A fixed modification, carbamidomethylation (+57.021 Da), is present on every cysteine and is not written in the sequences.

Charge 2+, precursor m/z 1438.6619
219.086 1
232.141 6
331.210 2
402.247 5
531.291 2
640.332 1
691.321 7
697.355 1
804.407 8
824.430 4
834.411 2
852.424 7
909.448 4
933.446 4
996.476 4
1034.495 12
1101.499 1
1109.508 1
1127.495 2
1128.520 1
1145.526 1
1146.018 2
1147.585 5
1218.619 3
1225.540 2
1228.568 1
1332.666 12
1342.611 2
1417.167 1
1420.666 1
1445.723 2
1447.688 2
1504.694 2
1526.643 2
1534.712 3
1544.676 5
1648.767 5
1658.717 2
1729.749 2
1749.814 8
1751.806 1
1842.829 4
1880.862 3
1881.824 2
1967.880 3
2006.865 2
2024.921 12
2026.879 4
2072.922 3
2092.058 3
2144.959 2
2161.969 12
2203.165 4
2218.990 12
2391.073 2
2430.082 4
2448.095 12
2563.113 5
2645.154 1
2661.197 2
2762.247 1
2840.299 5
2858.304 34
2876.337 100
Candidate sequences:
* LTVDGTAGHGSMTNSDNAITELCEAVGR [99%]
PTMs: only the fixed ones
Theoretical neutral mass: 2875.3076 Da
Error: +0.6 ppm
Explained intensity: 80%
Bond coverage: 24 of 27
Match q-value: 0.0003
Neutral mass: 2875.309 Da
Residues whose order the peaks leave open: L1-V3, G27-R28
Fragment matches:
219.086 1 unassigned
232.141 6 y2
331.210 2 y3
402.247 5 y4
531.291 2 y5
640.332 1 b7-H2O
691.321 7 y6
697.355 1 b8-H2O
804.407 8 y7
824.430 4 a9
834.411 2 b9-H2O
852.424 7 b9
909.448 4 b10
933.446 4 y8
996.476 4 b11
1034.495 12 y9
1101.499 1 unassigned
1109.508 1 b12-H2O
1127.495 2 unassigned
1128.520 1 unassigned
1145.526 1 y22++
1146.018 2 y22++ M+1
1147.585 5 y10
1218.619 3 y11
1225.540 2 unassigned
1228.568 1 b13
1332.666 12 y12
1342.611 2 b14
1417.167 1 unassigned
1420.666 1 unassigned
1445.723 2 unassigned
1447.688 2 y13
1504.694 2 unassigned
1526.643 2 b16-H2O
1534.712 3 y14
1544.676 5 b16
1648.767 5 y15
1658.717 2 b17
1729.749 2 b18
1749.814 8 y16
1751.806 1 unassigned
1842.829 4 b19
1880.862 3 y17
1881.824 2 unassigned
1967.880 3 y18
2006.865 2 unassigned
2024.921 12 y19
2026.879 4 unassigned
2072.922 3 b21
2092.058 3 unassigned
2144.959 2 y20-NH3
2161.969 12 y20
2203.165 4 unassigned
2218.990 12 y21
2391.073 2 y23
2430.082 4 y24-H2O
2448.095 12 y24
2563.113 5 y25
2645.154 1 unassigned
2661.197 2 unassigned
2762.247 1 unassigned
2840.299 5 unassigned
2858.304 34 unassigned
2876.337 100 precursor

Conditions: The biological material was derived from Streptomyces rimosus subsp. rimosus. Recorded for this sample: material: cells. The proteins were cleaved with trypsin. Spectra were acquired on Q Exactive HF. Note that fragments of known charge are reported as if singly charged.